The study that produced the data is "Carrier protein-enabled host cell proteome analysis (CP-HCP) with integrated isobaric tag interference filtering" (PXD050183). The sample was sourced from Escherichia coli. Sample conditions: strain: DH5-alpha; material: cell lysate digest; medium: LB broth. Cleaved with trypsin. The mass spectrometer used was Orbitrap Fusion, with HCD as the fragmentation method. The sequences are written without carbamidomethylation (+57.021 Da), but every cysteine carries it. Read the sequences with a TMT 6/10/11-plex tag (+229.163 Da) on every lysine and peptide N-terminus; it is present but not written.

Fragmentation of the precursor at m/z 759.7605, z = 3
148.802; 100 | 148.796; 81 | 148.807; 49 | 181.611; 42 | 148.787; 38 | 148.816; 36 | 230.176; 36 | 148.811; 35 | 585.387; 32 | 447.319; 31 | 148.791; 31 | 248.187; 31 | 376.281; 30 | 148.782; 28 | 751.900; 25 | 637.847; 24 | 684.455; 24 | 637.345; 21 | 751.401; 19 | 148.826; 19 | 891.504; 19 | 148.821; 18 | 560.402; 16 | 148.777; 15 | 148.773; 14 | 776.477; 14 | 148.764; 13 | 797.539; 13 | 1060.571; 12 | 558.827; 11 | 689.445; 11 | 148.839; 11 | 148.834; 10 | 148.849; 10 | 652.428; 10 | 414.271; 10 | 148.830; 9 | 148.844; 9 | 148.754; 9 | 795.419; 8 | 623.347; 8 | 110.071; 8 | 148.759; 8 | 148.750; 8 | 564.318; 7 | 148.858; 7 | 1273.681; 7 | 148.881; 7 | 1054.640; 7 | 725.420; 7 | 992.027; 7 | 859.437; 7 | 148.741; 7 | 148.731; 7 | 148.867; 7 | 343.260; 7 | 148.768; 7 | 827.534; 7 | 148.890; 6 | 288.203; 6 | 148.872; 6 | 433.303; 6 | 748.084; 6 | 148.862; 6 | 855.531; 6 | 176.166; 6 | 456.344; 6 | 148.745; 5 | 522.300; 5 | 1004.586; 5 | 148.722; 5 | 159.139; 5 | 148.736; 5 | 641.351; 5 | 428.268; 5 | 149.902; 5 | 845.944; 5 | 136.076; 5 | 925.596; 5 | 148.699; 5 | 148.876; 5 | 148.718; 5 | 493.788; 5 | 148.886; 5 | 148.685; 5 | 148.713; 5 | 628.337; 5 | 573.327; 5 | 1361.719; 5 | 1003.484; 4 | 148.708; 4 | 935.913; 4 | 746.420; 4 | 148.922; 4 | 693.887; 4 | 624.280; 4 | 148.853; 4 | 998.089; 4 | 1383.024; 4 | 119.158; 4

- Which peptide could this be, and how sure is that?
  RGELGIMGTELN[Deamidated]SELAK
Confidence: confident

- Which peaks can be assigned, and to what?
  376.281: y1
428.268: b6²⁺
447.319: y2
493.788: b7²⁺
522.300: b8²⁺
560.402: y3
628.337: b10-H2O²⁺
637.345: b10²⁺
637.847: y10-NH3²⁺
689.445: y4
693.887: b11²⁺
725.420: b5-NH3
751.401: b12²⁺
751.900: b12²⁺ iso1
776.477: y5
827.534: a6
855.531: b6
859.437: b14²⁺
891.504: y6
1004.586: y7
1273.681: b10